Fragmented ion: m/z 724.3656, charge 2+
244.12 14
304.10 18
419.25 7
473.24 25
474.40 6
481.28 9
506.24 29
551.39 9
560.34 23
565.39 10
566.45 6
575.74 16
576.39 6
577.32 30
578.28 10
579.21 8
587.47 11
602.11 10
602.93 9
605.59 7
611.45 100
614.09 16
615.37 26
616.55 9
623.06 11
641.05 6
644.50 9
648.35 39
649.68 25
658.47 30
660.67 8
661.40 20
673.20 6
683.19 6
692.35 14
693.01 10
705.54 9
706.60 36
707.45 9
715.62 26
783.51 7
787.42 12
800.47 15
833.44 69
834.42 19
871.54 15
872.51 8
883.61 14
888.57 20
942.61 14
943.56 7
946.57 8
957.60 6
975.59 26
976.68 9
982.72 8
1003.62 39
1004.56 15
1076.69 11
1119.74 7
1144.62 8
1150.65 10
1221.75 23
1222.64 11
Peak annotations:
304.10 y2 +ER
419.25 y3 +D
506.24 y4 +S
577.32 y5 +A
648.35 y6 +A
833.44 y8 +NA
946.57 y9 +I
1003.62 y10 +G
1150.65 y11 +M[Oxidation]
575.74 y11²⁺
1221.75 y12 +A
611.45 y12²⁺
615.37 b6
800.47 b8 +NA
871.54 b9 +A
942.61 b10 +A
1144.62 b12 +SD
783.51 b8-NH3
587.47 a6
715.62 precursor-H2O²⁺
578.28 y5 M+1
616.55 b6 M+1
834.42 y8 M+1
872.51 b9 M+1
943.56 b10 M+1
1004.56 y10 M+1
1222.64 y12 M+1
Candidates, best first:
- LIAM[Oxidation]GINAAASDER | 0.99
Monoisotopic mass: 1446.7137 Da
Mass error: +2.0 ppm
Share of listed intensity explained: 56%
Backbone bonds with an ion: 10 of 13
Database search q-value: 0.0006
Neutral mass: 1446.717 Da

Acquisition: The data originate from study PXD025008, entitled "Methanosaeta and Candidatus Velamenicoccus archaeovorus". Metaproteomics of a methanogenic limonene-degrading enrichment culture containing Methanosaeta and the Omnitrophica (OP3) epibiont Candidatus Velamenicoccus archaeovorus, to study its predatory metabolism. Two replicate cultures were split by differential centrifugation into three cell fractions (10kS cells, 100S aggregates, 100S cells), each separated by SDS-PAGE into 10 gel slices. Experimental condition: run type: fraction series; organism: Methanosaeta and Candidatus Velamenicoccus archaeovorus (enrichment culture); material: cells; medium: methanogenic medium with limonene as carbon source; fraction: gel slice 10. Cleaved with trypsin. Fragmentation was carried out by CID, with LTQ Orbitrap Velos as the instrument. Low-resolution MS/MS; allow 0.5 m/z on fragment masses.